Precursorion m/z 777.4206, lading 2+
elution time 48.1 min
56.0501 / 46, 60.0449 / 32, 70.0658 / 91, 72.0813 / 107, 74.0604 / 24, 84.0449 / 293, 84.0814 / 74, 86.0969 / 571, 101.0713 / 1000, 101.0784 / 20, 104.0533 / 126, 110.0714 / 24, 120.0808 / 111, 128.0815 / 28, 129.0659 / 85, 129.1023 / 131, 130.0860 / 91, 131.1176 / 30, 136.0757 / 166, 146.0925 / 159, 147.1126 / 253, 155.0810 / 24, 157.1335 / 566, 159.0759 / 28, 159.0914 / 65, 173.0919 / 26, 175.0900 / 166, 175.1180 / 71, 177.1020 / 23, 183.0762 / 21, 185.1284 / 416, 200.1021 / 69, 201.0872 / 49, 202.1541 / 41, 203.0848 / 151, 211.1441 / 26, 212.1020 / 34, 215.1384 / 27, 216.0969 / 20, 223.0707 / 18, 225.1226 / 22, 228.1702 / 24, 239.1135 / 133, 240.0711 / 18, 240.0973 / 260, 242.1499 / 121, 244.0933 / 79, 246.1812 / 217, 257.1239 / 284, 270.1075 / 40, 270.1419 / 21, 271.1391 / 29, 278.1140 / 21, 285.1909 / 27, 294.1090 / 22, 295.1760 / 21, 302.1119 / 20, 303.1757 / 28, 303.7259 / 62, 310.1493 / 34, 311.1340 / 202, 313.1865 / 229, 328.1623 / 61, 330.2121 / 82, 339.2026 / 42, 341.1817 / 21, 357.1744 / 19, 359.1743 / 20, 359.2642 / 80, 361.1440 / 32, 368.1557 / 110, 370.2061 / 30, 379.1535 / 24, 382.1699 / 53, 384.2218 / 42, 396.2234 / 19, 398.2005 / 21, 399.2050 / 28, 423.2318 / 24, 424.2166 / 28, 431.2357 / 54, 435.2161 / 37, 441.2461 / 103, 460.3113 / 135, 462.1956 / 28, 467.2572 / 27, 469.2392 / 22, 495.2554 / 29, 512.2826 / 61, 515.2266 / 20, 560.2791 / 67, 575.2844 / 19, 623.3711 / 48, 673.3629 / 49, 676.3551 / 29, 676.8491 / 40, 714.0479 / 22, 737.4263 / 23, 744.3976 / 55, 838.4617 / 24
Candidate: ALQQAGFTNYTIVK
Assignment confidence: secure
Next best: none found
Modifications: none
Monoisotopic mass: 1552.8249 Da
Error: +1.1 ppm
Intensity explained: 60%
Bonds covered: 11 of 13
Observed mass: 1552.827 Da
Order not shown by the fragments: A1-L2, G6-F7
Peak assignments: 147.1126 y1, 246.1812 y2, 359.2642 y3, 460.3113 y4, 623.3711 y5, 737.4263 y6, 838.4617 y7, 185.1284 b2, 313.1865 b3, 441.2461 b4, 512.2826 b5, 129.1023 y1-H2O, 130.0860 y1-NH3, 228.1702 y2-H2O, 676.3551 y12-H2O 2+, 676.8491 y12-NH3 2+, 295.1760 b3-H2O, 423.2318 b4-H2O, 424.2166 b4-NH3, 495.2554 b5-NH3, 157.1335 a2, 285.1909 a3, 257.1239 int(QAG), 328.1623 int(QQA), 370.2061 int(LQQ), 72.0813 imm. V, 74.0604 imm. T, 84.0449 imm. Q-NH3, 84.0814 imm. K-NH3, 86.0969 imm. L/I, 101.0713 imm. Q, 120.0808 imm. F, 136.0757 imm. Y
Probably co-isolated: MASSDWMAIEQQR (2+), giving 175.1180 y1, 203.0848 b2, 303.1757 y2, 431.2357 y3, 560.2791 y4, 673.3629 y5, 744.3976 y6

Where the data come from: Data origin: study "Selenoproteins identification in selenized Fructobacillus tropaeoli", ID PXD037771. organism=Fructobacillus tropaeoli. The sample: strain: CRL 2034; material: cell-free extract; medium: MRSf; time: 24 h growth; extract: size-exclusion chromatography selenium peak fraction, trypsin digest. The enzyme used for digestion was trypsin. The instrument in this experiment was Q Exactive HF; ions were fragmented by HCD.